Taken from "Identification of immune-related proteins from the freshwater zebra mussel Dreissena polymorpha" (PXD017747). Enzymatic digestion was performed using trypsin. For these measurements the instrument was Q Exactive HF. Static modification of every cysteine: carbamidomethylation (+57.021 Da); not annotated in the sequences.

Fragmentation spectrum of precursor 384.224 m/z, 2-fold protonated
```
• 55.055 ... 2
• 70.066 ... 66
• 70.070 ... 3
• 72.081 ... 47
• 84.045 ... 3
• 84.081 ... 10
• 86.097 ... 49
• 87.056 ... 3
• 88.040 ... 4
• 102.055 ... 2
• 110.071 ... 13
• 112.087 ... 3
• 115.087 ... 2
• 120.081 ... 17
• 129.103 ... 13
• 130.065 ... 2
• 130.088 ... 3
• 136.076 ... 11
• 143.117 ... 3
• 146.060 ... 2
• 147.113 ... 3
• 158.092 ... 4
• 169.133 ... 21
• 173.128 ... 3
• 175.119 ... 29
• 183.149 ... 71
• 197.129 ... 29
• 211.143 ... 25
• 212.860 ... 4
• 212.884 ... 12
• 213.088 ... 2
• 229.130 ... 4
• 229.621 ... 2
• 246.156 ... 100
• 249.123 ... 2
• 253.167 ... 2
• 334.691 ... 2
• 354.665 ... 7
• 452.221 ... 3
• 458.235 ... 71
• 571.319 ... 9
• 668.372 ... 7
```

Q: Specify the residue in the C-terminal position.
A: Arginine [R].

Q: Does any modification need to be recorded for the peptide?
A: Nope.

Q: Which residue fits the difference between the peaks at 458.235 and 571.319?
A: The peaks are 113.084 apart, matching leucine or isoleucine (L/I) with residue mass 113.084.

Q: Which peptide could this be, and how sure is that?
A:
1. VPIPDAR: 95%

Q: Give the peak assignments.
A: {"immonium P": 70.066, "immonium V": 72.081, "immonium L/I": 86.097, "immonium D": 88.040, "immonium R-17": 112.087, "y1-17": 158.092, "a2": 169.133, "y1": 175.119, "internal PI-28": 183.149, "b2": 197.129, "internal PI": 211.143, "internal PD": 213.088, "y2-17": 229.130, "y4(2+)": 229.621, "y2": 246.156, "y6(2+)": 334.691, "y4": 458.235, "y5": 571.319, "y6": 668.372}